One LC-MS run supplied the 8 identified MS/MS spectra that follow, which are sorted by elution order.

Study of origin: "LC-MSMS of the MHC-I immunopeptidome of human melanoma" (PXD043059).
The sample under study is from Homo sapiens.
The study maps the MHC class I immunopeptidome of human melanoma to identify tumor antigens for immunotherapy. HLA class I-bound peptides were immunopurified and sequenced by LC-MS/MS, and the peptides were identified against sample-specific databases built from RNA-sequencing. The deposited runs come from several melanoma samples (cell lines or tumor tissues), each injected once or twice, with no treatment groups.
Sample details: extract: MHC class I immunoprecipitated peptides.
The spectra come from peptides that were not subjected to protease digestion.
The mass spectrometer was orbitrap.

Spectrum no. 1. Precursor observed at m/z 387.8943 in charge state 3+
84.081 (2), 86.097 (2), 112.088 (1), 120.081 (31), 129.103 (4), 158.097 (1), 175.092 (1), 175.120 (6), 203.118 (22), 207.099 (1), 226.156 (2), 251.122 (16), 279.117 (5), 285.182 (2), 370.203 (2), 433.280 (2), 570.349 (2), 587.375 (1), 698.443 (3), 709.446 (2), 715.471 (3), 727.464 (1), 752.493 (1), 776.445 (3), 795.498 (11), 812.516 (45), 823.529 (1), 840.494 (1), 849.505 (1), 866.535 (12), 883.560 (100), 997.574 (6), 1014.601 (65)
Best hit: FMAPKQKRR 99%
PTMs: none
Bond coverage: 6 of 8
Peak annotations: 84.081 (immonium K-NH3) | 112.088 (immonium R-NH3) | 120.081 (immonium F) | 175.120 (y1) | 226.156 (int. PK) | 251.122 (a2) | 279.117 (b2) | 570.349 (y4-NH3) | 587.375 (y4) | 698.443 (y5-NH3) | 715.471 (y5) | 795.498 (y6-NH3) | 812.516 (y6) | 866.535 (y7-NH3) | 883.560 (y7) | 997.574 (y8-NH3) | 1014.601 (y8)

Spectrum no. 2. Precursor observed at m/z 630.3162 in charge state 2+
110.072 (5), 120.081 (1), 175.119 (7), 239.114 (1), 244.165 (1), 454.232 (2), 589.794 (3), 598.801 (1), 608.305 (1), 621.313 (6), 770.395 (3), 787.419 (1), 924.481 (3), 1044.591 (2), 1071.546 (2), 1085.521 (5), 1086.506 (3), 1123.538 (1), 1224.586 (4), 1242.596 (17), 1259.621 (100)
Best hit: STFHGGQVRDR 90%
PTMs: none
Bond coverage: 4 of 10
Peak annotations: 110.072 (immonium H) | 120.081 (immonium F) | 175.119 (y1) | 454.232 (y8-NH3++) | 621.313 (prec-H2O++) | 770.395 (y7-NH3) | 787.419 (y7) | 924.481 (y8) | 1071.546 (y9) | 1085.521 (b10) | 1259.621 (prec)

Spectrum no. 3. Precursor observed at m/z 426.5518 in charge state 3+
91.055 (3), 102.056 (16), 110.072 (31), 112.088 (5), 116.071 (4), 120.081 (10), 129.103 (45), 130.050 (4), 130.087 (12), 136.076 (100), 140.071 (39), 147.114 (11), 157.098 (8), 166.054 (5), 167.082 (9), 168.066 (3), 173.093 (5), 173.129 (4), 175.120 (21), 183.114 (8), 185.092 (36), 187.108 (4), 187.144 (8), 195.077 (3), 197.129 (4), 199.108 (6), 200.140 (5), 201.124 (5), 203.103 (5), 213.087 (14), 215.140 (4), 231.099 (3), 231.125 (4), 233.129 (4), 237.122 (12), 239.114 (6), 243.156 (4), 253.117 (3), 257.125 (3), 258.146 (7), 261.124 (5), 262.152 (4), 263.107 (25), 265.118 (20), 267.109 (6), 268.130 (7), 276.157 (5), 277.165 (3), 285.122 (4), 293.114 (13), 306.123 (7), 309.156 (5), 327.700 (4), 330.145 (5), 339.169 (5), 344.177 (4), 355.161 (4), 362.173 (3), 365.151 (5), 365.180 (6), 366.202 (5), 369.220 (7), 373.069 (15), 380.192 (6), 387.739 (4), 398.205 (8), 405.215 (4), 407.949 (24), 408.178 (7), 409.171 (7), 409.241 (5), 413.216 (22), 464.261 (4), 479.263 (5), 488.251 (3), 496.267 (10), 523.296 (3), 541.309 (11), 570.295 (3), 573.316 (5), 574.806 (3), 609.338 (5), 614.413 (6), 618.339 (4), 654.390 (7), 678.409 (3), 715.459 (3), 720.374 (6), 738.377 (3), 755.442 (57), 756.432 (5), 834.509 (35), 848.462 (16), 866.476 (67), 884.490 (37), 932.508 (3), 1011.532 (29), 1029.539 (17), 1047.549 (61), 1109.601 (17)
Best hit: ETYETLKHEK 99%
PTMs: none
Bond coverage: 9 of 9
Peak annotations: 102.056 (a1) | 110.072 (immonium H) | 129.103 (y1-H2O) | 130.087 (y1-NH3) | 136.076 (immonium Y) | 147.114 (y1) | 187.144 (int. TL-CO) | 197.129 (int. TL-H2O) | 203.103 (a2) | 213.087 (b2-H2O) | 215.140 (int. TL) | 231.099 (b2) | 237.122 (int. TY-CO) | 239.114 (int. HE-CO) | 258.146 (y2-H2O) | 262.152 (y4-H2O++) | 265.118 (int. TY) | 267.109 (int. HE) | 276.157 (y2) | 293.114 (int. YE) | 327.700 (y5++) | 369.220 (y6-H2O++) | 413.216 (y3) | 523.296 (y4-H2O) | 541.309 (y4) | 574.806 (y9++) | 654.390 (y5) | 755.442 (y6) | 866.476 (y7-H2O) | 884.490 (y7) | 1029.539 (y8-H2O) | 1047.549 (y8)

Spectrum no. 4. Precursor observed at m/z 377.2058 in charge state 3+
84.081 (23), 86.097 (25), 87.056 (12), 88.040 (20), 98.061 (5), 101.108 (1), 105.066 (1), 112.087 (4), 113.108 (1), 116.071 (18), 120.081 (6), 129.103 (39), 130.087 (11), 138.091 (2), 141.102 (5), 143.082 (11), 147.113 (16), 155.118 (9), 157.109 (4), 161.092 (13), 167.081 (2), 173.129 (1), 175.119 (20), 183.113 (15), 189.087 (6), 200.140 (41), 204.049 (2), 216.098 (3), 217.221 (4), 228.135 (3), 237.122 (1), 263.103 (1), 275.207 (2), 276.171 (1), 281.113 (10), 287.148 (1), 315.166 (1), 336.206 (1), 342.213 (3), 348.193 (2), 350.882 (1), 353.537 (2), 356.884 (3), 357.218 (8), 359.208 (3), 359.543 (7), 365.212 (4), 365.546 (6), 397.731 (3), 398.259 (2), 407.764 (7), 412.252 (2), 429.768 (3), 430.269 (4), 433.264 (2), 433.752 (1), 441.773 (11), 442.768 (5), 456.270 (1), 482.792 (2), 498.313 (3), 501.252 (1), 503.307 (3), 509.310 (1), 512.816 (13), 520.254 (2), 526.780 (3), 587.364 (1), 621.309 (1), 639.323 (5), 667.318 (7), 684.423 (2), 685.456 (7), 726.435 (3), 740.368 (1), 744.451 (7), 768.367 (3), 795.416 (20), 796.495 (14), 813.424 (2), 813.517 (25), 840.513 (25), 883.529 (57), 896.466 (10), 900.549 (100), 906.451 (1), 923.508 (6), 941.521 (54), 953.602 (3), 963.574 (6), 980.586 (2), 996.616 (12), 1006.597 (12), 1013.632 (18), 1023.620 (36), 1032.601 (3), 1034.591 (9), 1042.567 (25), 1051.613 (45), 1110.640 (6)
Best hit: STFRESFKK 90%
PTMs: none
Bond coverage: 6 of 8
Peak annotations: 84.081 (immonium K-NH3) | 101.108 (immonium K) | 112.087 (immonium R-NH3) | 120.081 (immonium F) | 129.103 (y1-H2O) | 130.087 (y1-NH3) | 147.113 (y1) | 161.092 (a2) | 189.087 (b2) | 275.207 (y2) | 348.193 (y8+++) | 397.731 (y6++) | 509.310 (y4) | 923.508 (y7-H2O) | 941.521 (y7) | 1042.567 (y8)

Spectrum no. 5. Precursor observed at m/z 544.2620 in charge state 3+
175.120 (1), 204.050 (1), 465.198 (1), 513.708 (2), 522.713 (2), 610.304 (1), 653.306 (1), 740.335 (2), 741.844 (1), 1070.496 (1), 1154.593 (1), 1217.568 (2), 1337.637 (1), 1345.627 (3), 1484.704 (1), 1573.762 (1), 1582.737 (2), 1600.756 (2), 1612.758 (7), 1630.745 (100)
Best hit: [Acetyl]-SRQFSSRSGYRSGGG 90%
PTMs: acetylation on the N-terminus
Bond coverage: 5 of 14
Peak annotations: 653.306 (y7) | 740.335 (y8) | 1070.496 (y11) | 1217.568 (y12) | 1337.637 (b11-NH3) | 1345.627 (y13) | 1484.704 (y14-NH3)

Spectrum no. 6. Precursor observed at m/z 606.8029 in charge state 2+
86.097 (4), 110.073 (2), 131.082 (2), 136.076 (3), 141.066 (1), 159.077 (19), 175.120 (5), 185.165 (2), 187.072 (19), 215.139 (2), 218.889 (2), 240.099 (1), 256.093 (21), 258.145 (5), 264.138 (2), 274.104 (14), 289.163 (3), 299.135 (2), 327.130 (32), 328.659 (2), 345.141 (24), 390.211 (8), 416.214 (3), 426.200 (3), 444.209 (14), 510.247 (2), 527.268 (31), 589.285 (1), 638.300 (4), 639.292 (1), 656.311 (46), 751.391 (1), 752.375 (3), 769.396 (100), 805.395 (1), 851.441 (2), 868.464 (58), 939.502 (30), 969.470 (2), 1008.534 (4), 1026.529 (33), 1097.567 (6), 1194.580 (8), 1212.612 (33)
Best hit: DASAVIEHTNR 99%
PTMs: none
Bond coverage: 10 of 10
Peak annotations: 86.097 (immonium L/I) | 110.073 (immonium H) | 159.077 (a2) | 175.120 (y1) | 187.072 (b2) | 256.093 (b3-H2O) | 258.145 (int. SAV) | 274.104 (b3) | 289.163 (y2) | 327.130 (b4-H2O) | 328.659 (y5++) | 345.141 (b4) | 390.211 (y3) | 416.214 (a5) | 426.200 (b5-H2O) | 444.209 (b5) | 510.247 (y4-NH3) | 527.268 (y4) | 638.300 (y5-H2O) | 639.292 (y5-NH3) | 656.311 (y5) | 751.391 (y6-H2O) | 752.375 (y6-NH3) | 769.396 (y6) | 851.441 (y7-NH3) | 868.464 (y7) | 939.502 (y8) | 1008.534 (y9-H2O) | 1026.529 (y9) | 1097.567 (y10)

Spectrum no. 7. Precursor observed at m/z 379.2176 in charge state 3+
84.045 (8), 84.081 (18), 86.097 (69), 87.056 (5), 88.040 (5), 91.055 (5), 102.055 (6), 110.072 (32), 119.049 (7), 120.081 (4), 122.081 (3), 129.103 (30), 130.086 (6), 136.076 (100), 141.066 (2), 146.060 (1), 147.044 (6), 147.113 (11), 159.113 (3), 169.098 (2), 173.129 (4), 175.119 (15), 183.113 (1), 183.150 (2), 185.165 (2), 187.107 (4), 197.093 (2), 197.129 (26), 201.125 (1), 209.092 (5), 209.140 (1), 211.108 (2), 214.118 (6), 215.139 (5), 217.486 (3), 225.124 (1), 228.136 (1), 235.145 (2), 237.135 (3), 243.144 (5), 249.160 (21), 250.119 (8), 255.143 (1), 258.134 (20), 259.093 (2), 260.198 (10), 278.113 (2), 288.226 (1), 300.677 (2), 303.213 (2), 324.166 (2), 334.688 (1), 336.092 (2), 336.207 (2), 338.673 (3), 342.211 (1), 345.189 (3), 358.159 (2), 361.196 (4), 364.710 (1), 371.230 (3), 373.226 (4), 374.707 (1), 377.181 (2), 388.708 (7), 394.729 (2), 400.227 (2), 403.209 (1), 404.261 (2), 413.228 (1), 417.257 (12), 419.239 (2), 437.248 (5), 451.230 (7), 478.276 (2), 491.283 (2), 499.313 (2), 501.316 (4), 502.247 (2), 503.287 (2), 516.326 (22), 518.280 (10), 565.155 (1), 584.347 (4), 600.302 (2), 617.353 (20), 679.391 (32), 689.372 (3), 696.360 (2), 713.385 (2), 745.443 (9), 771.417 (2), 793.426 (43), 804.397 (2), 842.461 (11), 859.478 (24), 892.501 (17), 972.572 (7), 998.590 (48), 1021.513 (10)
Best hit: YINKVEELK 99%
PTMs: none
Bond coverage: 7 of 8
Peak annotations: 84.045 (immonium E-H2O) | 84.081 (immonium K-NH3) | 86.097 (immonium L/I) | 87.056 (immonium N) | 102.055 (immonium E) | 129.103 (y1-H2O) | 130.086 (y1-NH3) | 136.076 (immonium Y) | 147.113 (y1) | 249.160 (a2) | 260.198 (y2) | 300.677 (b5-H2O++) | 342.211 (int. NKV) | 358.159 (int. VEE) | 364.710 (y6-NH3++) | 371.230 (y3-H2O) | 373.226 (y6++) | 478.276 (y8-NH3++) | 518.280 (y4) | 617.353 (y5) | 745.443 (y6) | 842.461 (y7-NH3) | 859.478 (y7) | 972.572 (y8)

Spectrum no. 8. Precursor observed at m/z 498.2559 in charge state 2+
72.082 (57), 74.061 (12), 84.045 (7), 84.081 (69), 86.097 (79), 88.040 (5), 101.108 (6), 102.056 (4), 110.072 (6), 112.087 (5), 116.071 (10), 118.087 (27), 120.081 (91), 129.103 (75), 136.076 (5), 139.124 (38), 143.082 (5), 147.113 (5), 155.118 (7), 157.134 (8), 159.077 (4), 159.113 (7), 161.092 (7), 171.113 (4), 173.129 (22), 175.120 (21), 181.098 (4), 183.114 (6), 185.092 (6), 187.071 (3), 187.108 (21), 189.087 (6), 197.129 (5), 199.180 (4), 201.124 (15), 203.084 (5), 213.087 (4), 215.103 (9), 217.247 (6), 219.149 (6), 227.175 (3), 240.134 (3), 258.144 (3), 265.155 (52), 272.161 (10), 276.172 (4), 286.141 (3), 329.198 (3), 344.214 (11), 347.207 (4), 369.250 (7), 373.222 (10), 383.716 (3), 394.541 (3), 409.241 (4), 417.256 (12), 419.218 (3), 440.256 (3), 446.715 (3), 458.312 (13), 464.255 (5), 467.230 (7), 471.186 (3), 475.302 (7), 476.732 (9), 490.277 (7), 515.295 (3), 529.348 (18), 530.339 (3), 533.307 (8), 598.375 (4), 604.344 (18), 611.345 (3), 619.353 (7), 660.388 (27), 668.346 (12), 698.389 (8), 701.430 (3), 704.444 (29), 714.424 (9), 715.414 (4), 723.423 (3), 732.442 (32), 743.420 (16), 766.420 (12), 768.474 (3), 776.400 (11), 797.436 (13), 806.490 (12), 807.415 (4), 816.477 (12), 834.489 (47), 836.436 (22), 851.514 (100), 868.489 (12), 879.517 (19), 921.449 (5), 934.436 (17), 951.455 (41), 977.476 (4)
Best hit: STM[Oxidation]MAGLLR 85%
PTMs: oxidation on M3
Bond coverage: 5 of 8
Peak annotations: 74.061 (immonium T) | 86.097 (immonium L/I) | 112.087 (immonium R-NH3) | 161.092 (a2) | 175.120 (y1) | 189.087 (b2) | 458.312 (y4) | 529.348 (y5) | 660.388 (y6) | 807.415 (y7)